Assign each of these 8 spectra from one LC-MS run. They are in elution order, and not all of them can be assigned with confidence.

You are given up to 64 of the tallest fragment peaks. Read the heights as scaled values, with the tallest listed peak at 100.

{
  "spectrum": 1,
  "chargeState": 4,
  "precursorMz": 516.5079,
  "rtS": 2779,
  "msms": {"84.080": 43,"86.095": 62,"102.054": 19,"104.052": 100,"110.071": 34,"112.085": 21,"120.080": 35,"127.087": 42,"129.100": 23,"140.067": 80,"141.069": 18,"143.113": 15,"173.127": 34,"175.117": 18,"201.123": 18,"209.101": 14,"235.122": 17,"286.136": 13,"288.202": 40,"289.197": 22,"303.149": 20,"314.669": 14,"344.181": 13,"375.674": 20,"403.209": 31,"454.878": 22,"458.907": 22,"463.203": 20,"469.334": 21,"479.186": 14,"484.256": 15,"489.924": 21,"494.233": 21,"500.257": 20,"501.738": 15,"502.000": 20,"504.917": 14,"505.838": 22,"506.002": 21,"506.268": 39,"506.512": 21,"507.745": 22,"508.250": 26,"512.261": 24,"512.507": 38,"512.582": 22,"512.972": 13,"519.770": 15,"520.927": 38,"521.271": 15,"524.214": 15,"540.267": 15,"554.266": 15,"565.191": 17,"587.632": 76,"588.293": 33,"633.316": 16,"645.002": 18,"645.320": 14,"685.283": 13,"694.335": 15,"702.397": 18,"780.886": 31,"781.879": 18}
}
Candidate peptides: unassigned

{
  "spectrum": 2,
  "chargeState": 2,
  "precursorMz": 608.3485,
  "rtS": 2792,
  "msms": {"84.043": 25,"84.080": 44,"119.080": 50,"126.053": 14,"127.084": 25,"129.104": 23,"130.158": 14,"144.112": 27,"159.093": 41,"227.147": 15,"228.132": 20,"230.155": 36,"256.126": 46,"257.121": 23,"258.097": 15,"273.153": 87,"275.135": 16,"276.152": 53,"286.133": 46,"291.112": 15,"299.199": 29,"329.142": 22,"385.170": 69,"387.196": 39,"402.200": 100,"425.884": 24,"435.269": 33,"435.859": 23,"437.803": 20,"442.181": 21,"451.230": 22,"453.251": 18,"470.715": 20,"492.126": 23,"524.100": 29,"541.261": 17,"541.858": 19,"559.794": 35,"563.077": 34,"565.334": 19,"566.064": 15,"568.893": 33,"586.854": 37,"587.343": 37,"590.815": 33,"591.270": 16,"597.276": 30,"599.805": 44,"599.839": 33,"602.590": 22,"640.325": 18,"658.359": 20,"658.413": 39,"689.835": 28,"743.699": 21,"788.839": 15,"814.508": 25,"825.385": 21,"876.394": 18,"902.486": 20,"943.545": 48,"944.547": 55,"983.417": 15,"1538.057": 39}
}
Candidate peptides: unknown

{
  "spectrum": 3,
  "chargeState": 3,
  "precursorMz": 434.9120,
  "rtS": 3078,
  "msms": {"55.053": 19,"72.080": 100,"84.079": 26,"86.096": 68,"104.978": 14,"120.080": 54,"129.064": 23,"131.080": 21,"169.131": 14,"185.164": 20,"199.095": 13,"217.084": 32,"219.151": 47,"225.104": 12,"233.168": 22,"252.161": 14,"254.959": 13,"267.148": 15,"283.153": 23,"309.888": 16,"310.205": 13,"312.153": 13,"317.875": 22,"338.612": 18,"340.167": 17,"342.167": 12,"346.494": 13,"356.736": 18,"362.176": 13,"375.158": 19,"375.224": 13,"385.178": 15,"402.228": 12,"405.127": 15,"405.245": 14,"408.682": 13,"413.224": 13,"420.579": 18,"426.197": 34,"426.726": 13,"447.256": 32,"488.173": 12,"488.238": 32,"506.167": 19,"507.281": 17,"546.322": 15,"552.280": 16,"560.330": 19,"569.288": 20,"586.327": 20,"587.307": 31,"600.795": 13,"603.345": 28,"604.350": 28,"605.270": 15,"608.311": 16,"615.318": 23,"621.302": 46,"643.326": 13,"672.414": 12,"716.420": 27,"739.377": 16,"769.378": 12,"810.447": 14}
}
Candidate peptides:
- GTDTIVLGVEKK[+43.0058], medium, 75%
- GTDTIVLGVEK[+43.0058]K, very low, 15%
Fragment annotation for the leading candidate: {"72.080": "immonium V", "86.096": "immonium L/I", "488.238": "b5", "447.256": "y3", "587.307": "b6", "603.345": "y5", "716.420": "y6", "131.080": "a2", "569.288": "b6-H2O", "586.327": "y5-NH3", "375.158": "b4", "546.322": "y4"}

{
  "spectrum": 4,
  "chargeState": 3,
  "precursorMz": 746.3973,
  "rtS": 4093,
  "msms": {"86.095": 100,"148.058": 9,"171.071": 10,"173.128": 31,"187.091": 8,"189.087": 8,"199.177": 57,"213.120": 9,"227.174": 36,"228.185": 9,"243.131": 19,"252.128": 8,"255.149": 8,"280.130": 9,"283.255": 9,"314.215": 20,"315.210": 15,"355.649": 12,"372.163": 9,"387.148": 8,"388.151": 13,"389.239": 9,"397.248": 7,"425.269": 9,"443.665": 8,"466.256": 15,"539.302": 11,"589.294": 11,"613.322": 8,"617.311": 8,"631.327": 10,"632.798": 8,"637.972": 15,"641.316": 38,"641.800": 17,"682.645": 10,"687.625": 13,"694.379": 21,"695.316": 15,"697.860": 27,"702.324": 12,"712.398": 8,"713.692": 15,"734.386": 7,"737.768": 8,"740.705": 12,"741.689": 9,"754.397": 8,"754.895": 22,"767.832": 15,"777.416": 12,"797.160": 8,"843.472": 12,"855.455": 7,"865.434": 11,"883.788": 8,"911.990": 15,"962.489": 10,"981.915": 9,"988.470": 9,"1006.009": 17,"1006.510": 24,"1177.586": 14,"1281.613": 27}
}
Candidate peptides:
- LISTSEVILPNSEN[+0.9840]TVGGHLR, low, 50%
- LISTSEVILPN[+0.9840]SENTVGGHLR, very low, 35%
Fragment annotation for the leading candidate: {"86.095": "immonium L/I", "199.177": "a2", "641.316": "y12²⁺", "227.174": "b2", "697.860": "y13²⁺", "1281.613": "y12", "1006.510": "y19²⁺+i", "1006.009": "y19²⁺", "843.472": "b8", "539.302": "y5", "631.327": "b6", "962.489": "y18²⁺", "425.269": "y3", "632.798": "y12-NH3²⁺", "189.087": "ST internal", "613.322": "b6-H2O", "712.398": "b7-H2O", "754.397": "y14²⁺", "397.248": "b4-H2O"}

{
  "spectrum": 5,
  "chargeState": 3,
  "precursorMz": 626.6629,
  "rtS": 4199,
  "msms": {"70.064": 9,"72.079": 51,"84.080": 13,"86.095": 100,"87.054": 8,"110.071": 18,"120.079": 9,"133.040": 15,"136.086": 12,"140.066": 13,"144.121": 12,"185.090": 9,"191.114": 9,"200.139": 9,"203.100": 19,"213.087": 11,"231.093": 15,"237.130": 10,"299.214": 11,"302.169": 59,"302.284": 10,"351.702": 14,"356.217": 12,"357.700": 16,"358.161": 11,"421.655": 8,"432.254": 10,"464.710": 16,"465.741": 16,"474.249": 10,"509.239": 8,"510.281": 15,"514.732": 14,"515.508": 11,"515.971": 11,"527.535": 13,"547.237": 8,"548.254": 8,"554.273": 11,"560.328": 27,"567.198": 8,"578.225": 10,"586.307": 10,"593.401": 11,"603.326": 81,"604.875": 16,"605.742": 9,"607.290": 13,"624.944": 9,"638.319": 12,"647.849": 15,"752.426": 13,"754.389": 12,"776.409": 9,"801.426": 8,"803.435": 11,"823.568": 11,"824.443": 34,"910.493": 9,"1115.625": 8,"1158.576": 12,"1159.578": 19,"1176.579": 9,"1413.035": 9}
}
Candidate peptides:
- ETPAAHVIELDVPGMKK[+43.0058], very low, 35%
Fragment annotation: {"86.095": "immonium L/I", "603.326": "y5", "302.169": "y5²⁺", "72.079": "immonium V", "824.443": "y15²⁺", "203.100": "a2", "110.071": "immonium H", "465.741": "b9-H2O²⁺", "231.093": "b2", "351.702": "y6²⁺", "84.080": "immonium K-NH3", "607.290": "b6", "356.217": "IEL internal", "1158.576": "b11-H2O", "358.161": "ELD internal", "213.087": "b2-H2O", "586.307": "y5-NH3", "1176.579": "b11", "70.064": "immonium P", "801.426": "b8-H2O"}

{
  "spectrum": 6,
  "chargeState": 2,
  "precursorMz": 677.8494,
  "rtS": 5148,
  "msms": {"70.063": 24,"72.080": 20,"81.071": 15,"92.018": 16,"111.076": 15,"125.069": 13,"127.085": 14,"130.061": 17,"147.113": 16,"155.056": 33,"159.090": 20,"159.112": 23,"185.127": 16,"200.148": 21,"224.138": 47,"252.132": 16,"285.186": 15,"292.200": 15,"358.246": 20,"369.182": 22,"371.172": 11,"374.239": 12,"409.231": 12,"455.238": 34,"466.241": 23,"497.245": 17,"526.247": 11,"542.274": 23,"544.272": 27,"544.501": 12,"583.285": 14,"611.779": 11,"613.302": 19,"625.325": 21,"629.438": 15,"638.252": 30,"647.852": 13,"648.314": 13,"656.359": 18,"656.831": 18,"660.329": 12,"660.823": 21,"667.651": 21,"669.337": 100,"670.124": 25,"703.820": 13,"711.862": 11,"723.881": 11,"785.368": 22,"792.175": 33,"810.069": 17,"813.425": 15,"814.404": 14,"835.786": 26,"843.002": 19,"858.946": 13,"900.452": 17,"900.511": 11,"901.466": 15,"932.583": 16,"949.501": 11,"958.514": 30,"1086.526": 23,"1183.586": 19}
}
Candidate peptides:
- K[+43.0058]PWSLSFSFGR, fairly high, 90%
Fragment annotation: {"669.337": "precursor-NH3²⁺", "455.238": "b3", "70.063": "immonium P", "542.274": "b4", "466.241": "y4", "1086.526": "y9", "159.090": "immonium W", "613.302": "y5", "1183.586": "y10", "900.452": "y8", "252.132": "b2-NH3", "813.425": "y7", "583.285": "y10-H2O²⁺", "371.172": "PWS internal"}

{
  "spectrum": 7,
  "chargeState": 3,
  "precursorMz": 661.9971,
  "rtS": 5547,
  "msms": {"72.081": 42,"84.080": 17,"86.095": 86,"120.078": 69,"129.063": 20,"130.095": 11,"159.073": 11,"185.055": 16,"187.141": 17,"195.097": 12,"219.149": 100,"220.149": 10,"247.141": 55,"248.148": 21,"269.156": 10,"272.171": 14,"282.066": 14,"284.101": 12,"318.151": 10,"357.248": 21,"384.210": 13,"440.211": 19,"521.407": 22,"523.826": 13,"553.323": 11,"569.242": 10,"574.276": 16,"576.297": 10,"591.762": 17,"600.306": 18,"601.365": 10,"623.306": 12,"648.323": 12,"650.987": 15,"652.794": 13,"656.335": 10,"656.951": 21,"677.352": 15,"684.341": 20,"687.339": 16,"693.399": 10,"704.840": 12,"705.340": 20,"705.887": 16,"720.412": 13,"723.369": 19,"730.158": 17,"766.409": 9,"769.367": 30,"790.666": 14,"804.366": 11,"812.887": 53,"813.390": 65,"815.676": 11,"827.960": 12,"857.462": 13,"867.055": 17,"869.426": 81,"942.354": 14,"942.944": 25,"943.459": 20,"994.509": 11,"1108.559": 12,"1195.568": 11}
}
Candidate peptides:
- VFISELLVDQMSPEAQR with a sodium ion in place of a proton (+21.982 Da) (unlocalised), fairly high, 90%
Fragment annotation: {"219.149": "a2", "86.095": "immonium L/I", "869.426": "y15²⁺", "120.078": "immonium F", "813.390": "y14²⁺+i", "247.141": "b2", "812.887": "y14²⁺", "72.081": "immonium V", "769.367": "y13²⁺", "942.944": "y16²⁺", "705.340": "y12²⁺+i", "600.306": "y5", "591.762": "y10²⁺", "687.339": "y6", "704.840": "y12²⁺", "804.366": "y14-NH3²⁺", "656.335": "precursor-NH3³⁺", "576.297": "b5", "220.149": "a2+i"}

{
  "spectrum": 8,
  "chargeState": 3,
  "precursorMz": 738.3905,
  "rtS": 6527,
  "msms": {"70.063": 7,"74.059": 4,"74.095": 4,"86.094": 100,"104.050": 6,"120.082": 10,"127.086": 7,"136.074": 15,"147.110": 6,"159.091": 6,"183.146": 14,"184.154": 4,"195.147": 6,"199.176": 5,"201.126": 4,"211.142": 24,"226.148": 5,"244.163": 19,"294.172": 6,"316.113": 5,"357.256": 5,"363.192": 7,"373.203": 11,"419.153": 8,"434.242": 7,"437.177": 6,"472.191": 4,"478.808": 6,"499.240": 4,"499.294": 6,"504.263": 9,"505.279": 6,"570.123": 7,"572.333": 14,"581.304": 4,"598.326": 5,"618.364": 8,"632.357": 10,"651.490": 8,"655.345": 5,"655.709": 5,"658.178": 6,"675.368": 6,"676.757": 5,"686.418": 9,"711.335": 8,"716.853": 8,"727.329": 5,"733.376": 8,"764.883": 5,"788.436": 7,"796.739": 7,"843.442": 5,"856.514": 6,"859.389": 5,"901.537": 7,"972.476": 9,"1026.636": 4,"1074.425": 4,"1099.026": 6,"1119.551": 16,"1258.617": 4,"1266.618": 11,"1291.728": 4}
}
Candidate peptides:
- GWETENVEEIAVK[+43.0058]ISQLPK, low, 40%
Fragment annotation: {"86.094": "immonium L/I", "244.163": "y2", "572.333": "y5", "70.063": "immonium P", "856.514": "y7", "147.110": "y1", "159.091": "immonium W", "74.059": "y1²⁺", "1026.636": "y9", "1074.425": "b9"}

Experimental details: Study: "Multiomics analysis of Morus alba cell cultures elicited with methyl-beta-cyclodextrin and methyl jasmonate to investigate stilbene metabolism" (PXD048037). Organism: Morus alba. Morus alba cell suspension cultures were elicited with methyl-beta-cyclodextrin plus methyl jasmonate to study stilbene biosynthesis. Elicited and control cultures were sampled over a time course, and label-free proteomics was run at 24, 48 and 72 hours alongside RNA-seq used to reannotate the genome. Recorded for this sample: material: suspension culture cells; extract: total protein, phenol extraction, tryptic digest. Digested with trypsin. Fragmentation by CID; spectra measured on 6550 iFunnel Q-TOF LC/MS.